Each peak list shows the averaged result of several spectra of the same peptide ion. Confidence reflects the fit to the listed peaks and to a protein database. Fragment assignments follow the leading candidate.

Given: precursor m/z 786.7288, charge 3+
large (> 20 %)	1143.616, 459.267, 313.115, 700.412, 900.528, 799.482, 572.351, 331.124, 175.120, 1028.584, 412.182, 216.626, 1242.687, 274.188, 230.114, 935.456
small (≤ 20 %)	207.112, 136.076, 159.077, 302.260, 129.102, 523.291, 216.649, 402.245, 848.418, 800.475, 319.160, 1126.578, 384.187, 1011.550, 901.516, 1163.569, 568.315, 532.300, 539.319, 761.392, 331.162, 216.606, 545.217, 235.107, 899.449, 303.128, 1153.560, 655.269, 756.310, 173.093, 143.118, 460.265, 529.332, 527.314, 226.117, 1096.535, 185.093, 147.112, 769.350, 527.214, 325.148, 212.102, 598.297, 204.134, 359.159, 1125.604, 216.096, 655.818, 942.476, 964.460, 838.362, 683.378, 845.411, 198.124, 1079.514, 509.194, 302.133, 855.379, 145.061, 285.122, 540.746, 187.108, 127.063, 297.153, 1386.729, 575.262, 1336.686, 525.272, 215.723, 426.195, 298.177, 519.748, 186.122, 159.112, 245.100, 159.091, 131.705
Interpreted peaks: y1+ +R (175.120), y2+ +V (274.188), y3+ +Q (402.245), y4+ +G (459.267), y5+ +L (572.351), y6+ +Q (700.412), y7+ +V (799.482), y8+ +T (900.528), y9+ +Q (1028.584), y10+ +D (1143.616), y11+ +V (1242.687), y13+ +GS (1386.729), y6-NH3+ (683.378), y9-NH3+ (1011.550), y10-H2O+ (1125.604), y10-NH3+ (1126.578), b8-NH3+ (769.350), int GS (145.061), int SV-CO (159.112), int SV (187.108), int QT-H2O (212.102), int AGS (216.096), int QT (230.114), int SVD (302.133), int DAGS (331.124), int GSVD (359.159), y4+ M+1 (460.265), y7+ M+1 (800.475), y8+ M+1 (901.516)
First choice: VVN[Deamidated]AAC[Carbamidomethyl]AVDAGSVDQTVQLGQVR
Posterior probability: 0.99
Mods: deamidation on N3 and carbamidomethylation on C6
Theoretical neutral mass: 2357.1645 Da
Explained intensity: 52%
From protein: Type-1 fimbrial protein, A chain (fimA, P04128)
Position in protein: 39-61

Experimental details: The sample material stems from Escherichia coli. Fragmentation was carried out by HCD.